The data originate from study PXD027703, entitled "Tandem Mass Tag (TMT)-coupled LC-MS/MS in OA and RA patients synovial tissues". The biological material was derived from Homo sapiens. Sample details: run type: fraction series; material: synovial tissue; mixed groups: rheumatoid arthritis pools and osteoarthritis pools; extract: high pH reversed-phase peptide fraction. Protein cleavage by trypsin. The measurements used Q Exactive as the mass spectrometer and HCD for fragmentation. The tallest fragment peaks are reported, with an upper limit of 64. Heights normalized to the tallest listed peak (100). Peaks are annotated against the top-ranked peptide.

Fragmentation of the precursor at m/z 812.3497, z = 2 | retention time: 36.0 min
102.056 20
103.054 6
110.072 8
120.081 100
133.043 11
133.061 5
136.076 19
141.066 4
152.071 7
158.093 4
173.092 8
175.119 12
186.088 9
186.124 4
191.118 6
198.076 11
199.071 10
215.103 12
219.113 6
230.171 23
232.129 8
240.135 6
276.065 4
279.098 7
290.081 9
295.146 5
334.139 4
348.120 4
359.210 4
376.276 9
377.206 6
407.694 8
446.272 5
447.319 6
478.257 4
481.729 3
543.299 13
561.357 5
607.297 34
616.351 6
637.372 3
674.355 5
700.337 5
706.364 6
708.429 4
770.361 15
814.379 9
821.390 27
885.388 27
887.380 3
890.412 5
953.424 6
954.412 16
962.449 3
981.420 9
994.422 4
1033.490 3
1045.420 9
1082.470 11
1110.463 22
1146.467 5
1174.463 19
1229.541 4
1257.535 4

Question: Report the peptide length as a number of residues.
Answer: Residue count: 11.

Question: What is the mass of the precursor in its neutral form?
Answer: In daltons, 1622.685, from (m/z − 1.00728) × 2.

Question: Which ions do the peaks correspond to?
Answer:
y2 +NV: 232.129
b1 +[TMT6plex]-M[Oxidation]: 377.206
b2 +T: 478.257
b3 +E: 607.297
b4 +Y: 770.361
b5 +D: 885.388
b6 +C[Carbamidomethyl]: 1045.420
b7 +E: 1174.463
y2-NH3: 215.103
b3-CH4SO: 543.299
b4-CH4SO: 706.364
b5-CH4SO: 821.390
b6-CH4SO: 981.420
b7-CH4SO: 1110.463
b8-CH4SO: 1257.535
a7: 1146.467
imm(E): 102.056
imm(F): 120.081
imm(C(cam)): 133.043
imm(Y): 136.076
tag ion: 230.171

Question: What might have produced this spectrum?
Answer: {"[TMT6plex]-M[Oxidation]TEYDC[Carbamidomethyl]EFANV": "99%"}

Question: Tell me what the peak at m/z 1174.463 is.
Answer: At m/z 1174.463: b7, corresponding to the first 7 residues (MTEYDCE), charge 1+.